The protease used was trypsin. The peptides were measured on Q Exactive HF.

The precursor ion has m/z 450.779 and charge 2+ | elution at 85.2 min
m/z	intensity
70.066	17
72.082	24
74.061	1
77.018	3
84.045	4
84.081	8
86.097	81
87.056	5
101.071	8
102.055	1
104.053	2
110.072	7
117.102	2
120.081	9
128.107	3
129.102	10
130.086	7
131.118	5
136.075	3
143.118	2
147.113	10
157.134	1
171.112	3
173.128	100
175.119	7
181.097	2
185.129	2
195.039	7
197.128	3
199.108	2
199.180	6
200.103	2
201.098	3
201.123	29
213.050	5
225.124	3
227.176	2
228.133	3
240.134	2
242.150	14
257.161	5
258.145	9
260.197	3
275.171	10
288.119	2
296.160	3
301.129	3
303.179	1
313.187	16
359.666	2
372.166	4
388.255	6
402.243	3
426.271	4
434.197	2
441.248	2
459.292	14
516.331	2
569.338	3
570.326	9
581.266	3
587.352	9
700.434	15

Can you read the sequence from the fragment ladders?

Precursor m/z = 450.779, charge = 2+, neutral mass = 899.543 Da.

y ladder, starting at 19.018 for water plus a proton, read from the C-terminus:
y1 147.113: +128.095 = K
y2 275.171: +128.058 = Q
y3 388.255: +113.084 = L/I
y4 459.292: +71.037 = A
y5 587.352: +128.060 = Q
y6 700.434: +113.082 = L/I
From the final y ion to the full peptide (MH+): 200.12 = a gap, perhaps L/I + S, or T + V

What the steps support is [gap 200.12]LQALQK; they leave the rest open. L = Leu or Ile.

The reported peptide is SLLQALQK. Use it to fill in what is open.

SL accounts for the 200.12 gap (calc. 200.116).
Calculated mass 899.544 Da; observed 899.543 Da.

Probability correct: 99%
Ions assigned: [(84.045, "immonium Q-NH3"), (84.081, "immonium K-NH3"), (86.097, "immonium L/I"), (101.071, "immonium Q"), (129.102, "y1-H2O"), (130.086, "y1-NH3"), (147.113, "y1"), (157.134, "AL-CO internal"), (173.128, "a2"), (185.129, "AL internal"), (199.180, "LL-CO internal"), (200.103, "QA internal"), (201.123, "b2"), (227.176, "LL internal"), (242.150, "LQ internal"), (257.161, "y2-H2O"), (258.145, "y2-NH3"), (275.171, "y2"), (313.187, "LQA internal"), (388.255, "y3"), (426.271, "LLQA internal"), (441.248, "QALQ internal"), (459.292, "y4"), (570.326, "y5-NH3"), (587.352, "y5"), (700.434, "y6")]